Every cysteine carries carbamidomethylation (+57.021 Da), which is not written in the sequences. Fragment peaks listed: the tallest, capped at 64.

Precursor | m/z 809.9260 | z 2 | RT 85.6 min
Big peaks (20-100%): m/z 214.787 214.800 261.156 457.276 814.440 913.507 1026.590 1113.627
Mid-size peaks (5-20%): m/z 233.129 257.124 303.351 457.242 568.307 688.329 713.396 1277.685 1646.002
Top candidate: STGPYSLVTQQPVGGK (prob. 90%)
PTMs: none | Elemental formula: C71H115N19O24 | Theoretical neutral mass: 1617.8362 Da | Error: +0.7 ppm | Intensity explained: 67% | Bond coverage: 7 of 15 | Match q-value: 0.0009 | Residues whose order the peaks leave open: S1-Y5, P12-V13, G14-K16
Peak assignments:
457.28	y5
913.51	y9
261.16	y3
1113.63	y11
814.44	y8
1026.59	y10
568.31	y6-NH3
457.24	internal-VTQQ
713.40	y7
688.33	b7-H2O
257.12	internal-QQ

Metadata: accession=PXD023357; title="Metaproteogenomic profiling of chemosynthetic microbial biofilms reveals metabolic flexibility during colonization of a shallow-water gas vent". Metaproteogenomic study of filamentous chemosynthetic microbial biofilms at a shallow-water CO2/H2S gas vent, comparing a young biofilm (grown 4 days on glass slides) with an established filament community on rocks. One sample of each stage was analysed by label-free metaproteomics, with metagenomes used for protein identification. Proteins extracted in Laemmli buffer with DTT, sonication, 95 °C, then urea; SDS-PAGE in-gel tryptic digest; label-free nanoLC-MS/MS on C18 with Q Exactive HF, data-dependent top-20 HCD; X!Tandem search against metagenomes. Recorded for this sample: organism: microbial mat metagenome (Epsilon- and Gammaproteobacteria); material: filamentous microbial biofilm; setting: shallow-water marine gas vent, about 3 m depth; extract: total protein, Laemmli buffer and urea, in-gel trypsin digest; method: label-free nanoLC-MS/MS, C18, Q Exactive HF, data-dependent acquisition. Peptides were generated by digestion with trypsin.